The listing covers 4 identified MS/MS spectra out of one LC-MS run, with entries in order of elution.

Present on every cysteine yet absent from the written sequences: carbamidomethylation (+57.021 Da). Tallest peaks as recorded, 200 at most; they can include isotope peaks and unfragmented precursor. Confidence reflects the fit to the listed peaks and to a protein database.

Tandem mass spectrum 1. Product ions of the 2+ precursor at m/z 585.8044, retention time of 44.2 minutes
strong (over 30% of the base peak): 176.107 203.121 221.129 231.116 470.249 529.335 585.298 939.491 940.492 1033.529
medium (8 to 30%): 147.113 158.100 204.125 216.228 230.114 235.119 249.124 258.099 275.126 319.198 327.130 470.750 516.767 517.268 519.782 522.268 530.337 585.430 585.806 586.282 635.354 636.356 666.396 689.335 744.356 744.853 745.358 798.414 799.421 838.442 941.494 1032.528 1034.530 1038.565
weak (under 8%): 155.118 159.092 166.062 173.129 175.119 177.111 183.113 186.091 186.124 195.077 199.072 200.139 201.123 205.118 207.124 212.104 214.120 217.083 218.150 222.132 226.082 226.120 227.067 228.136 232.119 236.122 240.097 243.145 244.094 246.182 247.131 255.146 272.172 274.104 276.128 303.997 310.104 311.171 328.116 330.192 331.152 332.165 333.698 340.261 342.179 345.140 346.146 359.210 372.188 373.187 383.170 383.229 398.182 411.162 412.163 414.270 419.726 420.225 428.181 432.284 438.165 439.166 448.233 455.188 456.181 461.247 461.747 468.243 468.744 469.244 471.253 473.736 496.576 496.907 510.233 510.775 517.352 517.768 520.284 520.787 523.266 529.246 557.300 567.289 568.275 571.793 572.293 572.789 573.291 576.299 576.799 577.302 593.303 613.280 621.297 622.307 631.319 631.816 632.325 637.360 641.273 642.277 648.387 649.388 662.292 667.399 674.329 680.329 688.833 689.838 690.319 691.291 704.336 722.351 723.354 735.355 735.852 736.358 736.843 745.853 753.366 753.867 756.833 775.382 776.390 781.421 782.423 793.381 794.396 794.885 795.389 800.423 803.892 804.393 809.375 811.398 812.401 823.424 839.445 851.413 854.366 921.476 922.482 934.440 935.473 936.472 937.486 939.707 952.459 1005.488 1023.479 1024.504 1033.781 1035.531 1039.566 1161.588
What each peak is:
m/z 147.113: y1+
m/z 246.182: y2+
m/z 572.293: y5+
m/z 936.472: y9+
m/z 468.744: y9++
m/z 1033.529: y10+
m/z 517.268: y10++
m/z 235.119: b2+
m/z 811.398: b8+
m/z 1024.504: b10+
m/z 331.152: b4-H2O+
m/z 793.381: b8-H2O+
m/z 207.124: a2+
m/z 585.806: p++
m/z 236.122: b2+ isotope
m/z 469.244: y9++ isotope
m/z 517.768: y10++ isotope
m/z 573.291: y5+ isotope
m/z 812.401: b8+ isotope
m/z 1034.530: y10+ isotope
m/z 1035.531: y10+ 2nd isotope
Call: HPGGLHPDNVK
Chance of being right: 90%
PTMs: none; Theoretical neutral mass: 1169.5942 Da; Species: Bos taurus
Apparently also in the isolation window: FTQDTQPHYIYSPR (3+), giving y1+ 175.119, b2+ 249.124, y2+ 272.172, y4+ 522.268, y6+ 798.414, y7+ 935.473, y8+ 1032.528

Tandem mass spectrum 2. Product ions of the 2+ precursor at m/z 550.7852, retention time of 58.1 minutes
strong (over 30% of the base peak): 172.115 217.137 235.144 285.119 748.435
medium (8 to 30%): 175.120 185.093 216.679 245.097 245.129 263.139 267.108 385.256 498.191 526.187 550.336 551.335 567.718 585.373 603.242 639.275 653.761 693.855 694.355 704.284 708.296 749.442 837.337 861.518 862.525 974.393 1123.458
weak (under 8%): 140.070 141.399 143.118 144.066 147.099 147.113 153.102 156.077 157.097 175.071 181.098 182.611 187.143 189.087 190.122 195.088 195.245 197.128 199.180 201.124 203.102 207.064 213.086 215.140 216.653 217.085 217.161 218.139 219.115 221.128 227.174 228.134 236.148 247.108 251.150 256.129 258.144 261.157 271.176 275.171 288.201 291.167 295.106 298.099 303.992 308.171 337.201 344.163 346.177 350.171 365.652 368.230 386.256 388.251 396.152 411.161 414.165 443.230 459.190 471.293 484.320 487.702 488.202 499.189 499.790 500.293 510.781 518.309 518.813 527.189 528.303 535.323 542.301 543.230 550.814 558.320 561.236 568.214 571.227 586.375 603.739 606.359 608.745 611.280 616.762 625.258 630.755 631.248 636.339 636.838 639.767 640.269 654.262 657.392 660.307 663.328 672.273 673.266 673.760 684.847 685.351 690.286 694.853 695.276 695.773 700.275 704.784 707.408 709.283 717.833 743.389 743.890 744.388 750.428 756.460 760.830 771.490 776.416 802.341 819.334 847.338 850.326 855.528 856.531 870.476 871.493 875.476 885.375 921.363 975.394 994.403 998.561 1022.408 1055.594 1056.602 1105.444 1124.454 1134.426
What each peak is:
m/z 147.113: y1+
m/z 275.171: y2+
m/z 388.251: y3+
m/z 535.323: y4+
m/z 606.359: y5+
m/z 707.408: y6+
m/z 870.476: y7+
m/z 258.144: y2-NH3+
m/z 213.086: b2-H2O+
m/z 203.102: a2+
Call: ETYTAFLQK
Chance of being right: 90%
PTMs: none; Theoretical neutral mass: 1099.5550 Da; Species: Bos taurus
Apparently also in the isolation window: YVDSEGHLYTVPIR (3+), giving y1+ 175.120, b2+ 263.139, y2+ 288.201, y3+ 385.256, y4+ 484.320, y5+ 585.373, y6+ 748.435, y7+ 861.518, y9+ 1055.594

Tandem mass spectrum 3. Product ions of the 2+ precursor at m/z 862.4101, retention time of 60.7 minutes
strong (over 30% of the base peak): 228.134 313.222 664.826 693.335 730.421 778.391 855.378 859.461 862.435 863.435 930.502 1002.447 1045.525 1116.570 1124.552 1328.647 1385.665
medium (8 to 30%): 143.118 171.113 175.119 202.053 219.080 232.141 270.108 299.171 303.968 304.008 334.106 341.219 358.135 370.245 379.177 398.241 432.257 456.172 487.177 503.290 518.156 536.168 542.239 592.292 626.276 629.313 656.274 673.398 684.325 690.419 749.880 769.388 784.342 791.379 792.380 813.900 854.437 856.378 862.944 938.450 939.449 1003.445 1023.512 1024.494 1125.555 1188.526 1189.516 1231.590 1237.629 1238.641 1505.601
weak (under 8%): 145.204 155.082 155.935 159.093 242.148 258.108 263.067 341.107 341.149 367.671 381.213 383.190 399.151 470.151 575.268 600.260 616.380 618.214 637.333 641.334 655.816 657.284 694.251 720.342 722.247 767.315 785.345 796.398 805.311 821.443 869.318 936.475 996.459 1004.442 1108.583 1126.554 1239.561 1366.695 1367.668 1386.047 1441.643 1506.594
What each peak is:
m/z 381.213: y3+
m/z 637.333: y5+
m/z 821.443: y7+
m/z 936.475: y8+
m/z 1023.512: y9+
m/z 1124.552: y10+
m/z 1237.629: y11+
m/z 1366.695: y12+
m/z 358.135: b3+
m/z 487.177: b4+
m/z 600.260: b5+
m/z 341.107: b3-NH3+
m/z 470.151: b4-NH3+
m/z 1125.555: y10+ isotope
m/z 1126.554: y10+ 2nd isotope
m/z 1238.641: y11+ isotope
Call: NDQELTSDALQQSFK
Chance of being right: 90%
PTMs: none; Theoretical neutral mass: 1722.8061 Da; Species: Bos taurus
Apparently also in the isolation window: AM(+15.99)DSDWFAQNYM(+15.99)GR (2+), giving y1+ 175.119, b2+ 219.080, y2+ 232.141, b3+ 334.106, y3+ 379.177, b5+ 536.168, y4+ 542.239, b6+ 722.247, y6+ 784.342, y7+ 855.378, y8+ 1002.447, y9+ 1188.526, y12+ 1505.601

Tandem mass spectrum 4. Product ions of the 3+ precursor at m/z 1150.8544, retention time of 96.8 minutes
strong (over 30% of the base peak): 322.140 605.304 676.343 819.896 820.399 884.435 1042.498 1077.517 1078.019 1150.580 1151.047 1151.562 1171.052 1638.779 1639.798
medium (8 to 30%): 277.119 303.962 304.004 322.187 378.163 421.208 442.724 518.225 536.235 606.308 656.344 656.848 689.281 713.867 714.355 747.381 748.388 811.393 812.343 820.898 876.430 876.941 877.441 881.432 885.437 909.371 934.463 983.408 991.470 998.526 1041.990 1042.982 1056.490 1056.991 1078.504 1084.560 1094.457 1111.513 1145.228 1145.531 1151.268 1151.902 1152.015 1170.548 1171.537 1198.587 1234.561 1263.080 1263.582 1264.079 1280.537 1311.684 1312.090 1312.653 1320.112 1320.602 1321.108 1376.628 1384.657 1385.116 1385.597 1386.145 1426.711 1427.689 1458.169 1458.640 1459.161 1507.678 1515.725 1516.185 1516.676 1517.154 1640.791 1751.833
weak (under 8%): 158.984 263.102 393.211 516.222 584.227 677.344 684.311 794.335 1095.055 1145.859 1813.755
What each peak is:
m/z 322.187: y2+
m/z 605.304: y5+
m/z 676.343: y6+
m/z 747.381: y7+
m/z 884.435: y8+
m/z 442.724: y8++
m/z 1084.560: y10+
m/z 1198.587: y11+
m/z 1311.684: y12+
m/z 656.344: y12++
m/z 1426.711: y13+
m/z 713.867: y13++
m/z 1638.779: y15+
m/z 819.896: y15++
m/z 876.430: y16++
m/z 991.470: y18++
m/z 1041.990: y19++
m/z 1077.517: y20++
m/z 1170.548: y21++
m/z 1234.561: y22++
m/z 1263.080: y23++
m/z 1320.112: y24++
m/z 1458.169: y26++
m/z 322.140: b3+
m/z 421.208: b4+
m/z 536.235: b5+
m/z 812.343: b7+
m/z 983.408: b9+
m/z 811.393: y15-NH3++
m/z 518.225: b5-H2O+
m/z 794.335: b7-H2O+
m/z 909.371: b8-NH3+
m/z 1094.457: b10-NH3+
m/z 1280.537: b11-NH3+
m/z 393.211: a4+
m/z 263.102: int(DF)
m/z 277.119: int(FE)
m/z 378.163: int(YVD)
m/z 606.308: y5+ isotope
m/z 656.848: y12++ isotope
m/z 677.344: y6+ isotope
m/z 748.388: y7+ isotope
m/z 820.399: y15++ isotope
m/z 820.898: y15++ 2nd isotope
m/z 885.437: y8+ isotope
m/z 1042.498: y19++ isotope
m/z 1078.019: y20++ isotope
m/z 1171.052: y21++ isotope
m/z 1263.582: y23++ isotope
m/z 1264.079: y23++ 2nd isotope
m/z 1320.602: y24++ isotope
m/z 1321.108: y24++ 2nd isotope
Call: TGYVDFENGQWATDDIPDDLNSIHAAPGEFR
Chance of being right: 99%
PTMs: none; Theoretical neutral mass: 3449.5436 Da; Species: Bos taurus

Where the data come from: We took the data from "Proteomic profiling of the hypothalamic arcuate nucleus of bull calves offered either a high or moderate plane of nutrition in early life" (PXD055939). Sample source (organism): Bos taurus. The study asks how a high versus moderate plane of nutrition from 2 to 12 weeks of age affects the proteome of the hypothalamic arcuate nucleus in dairy bull calves, in the context of earlier reproductive development. Arcuate nucleus tissue was collected at 12 weeks of age from calves in both diet groups and analysed by label-free proteomics, alongside miRNA and mRNA sequencing. Experimental condition: material: hypothalamic arcuate nucleus. Proteins were subjected to digestion with trypsin. Peptides were fragmented with HCD and the spectra were recorded on Q Exactive HF.